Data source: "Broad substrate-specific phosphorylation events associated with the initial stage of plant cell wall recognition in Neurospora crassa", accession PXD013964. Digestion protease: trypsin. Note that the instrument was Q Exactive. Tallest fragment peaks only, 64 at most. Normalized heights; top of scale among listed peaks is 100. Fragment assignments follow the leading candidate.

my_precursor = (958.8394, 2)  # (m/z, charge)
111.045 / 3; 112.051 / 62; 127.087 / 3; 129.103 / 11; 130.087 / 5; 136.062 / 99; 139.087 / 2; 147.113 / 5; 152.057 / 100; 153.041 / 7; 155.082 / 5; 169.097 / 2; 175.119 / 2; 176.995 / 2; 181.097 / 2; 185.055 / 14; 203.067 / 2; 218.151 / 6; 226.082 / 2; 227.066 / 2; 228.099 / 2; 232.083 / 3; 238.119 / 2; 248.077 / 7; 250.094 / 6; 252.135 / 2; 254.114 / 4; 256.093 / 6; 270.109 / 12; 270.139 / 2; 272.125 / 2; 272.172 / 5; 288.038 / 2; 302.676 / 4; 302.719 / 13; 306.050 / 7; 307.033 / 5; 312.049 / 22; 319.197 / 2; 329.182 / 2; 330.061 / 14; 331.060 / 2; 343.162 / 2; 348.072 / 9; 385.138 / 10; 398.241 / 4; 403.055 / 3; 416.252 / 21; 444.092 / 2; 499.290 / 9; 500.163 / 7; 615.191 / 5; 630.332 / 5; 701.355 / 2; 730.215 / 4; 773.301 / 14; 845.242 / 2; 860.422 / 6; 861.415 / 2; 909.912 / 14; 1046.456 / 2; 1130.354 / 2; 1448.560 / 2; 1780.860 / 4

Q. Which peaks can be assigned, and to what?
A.
- 147.113: y1 +K
- 218.151: y2 +A
- 319.197: y3 +T
- 416.252: y4 +P
- 203.067: b2 +DS
- 129.103: y1-H2O
- 130.087: y1-NH3
- 398.241: y4-H2O
- 499.290: y5-H3PO4
- 630.332: y6-H3PO4
- 1046.456: y10-H3PO4
- 1448.560: y14-H3PO4
- 773.301: y15-H3PO4^2+
- 185.055: b2-H2O
- 256.093: b3-H2O

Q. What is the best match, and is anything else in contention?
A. DSAPGDDDDDDAMT[Phospho]PTAK
Probability correct: 99%
Close rivals: none close

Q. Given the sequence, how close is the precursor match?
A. We calculate m/z 958.8406, so the error is -1.3 ppm.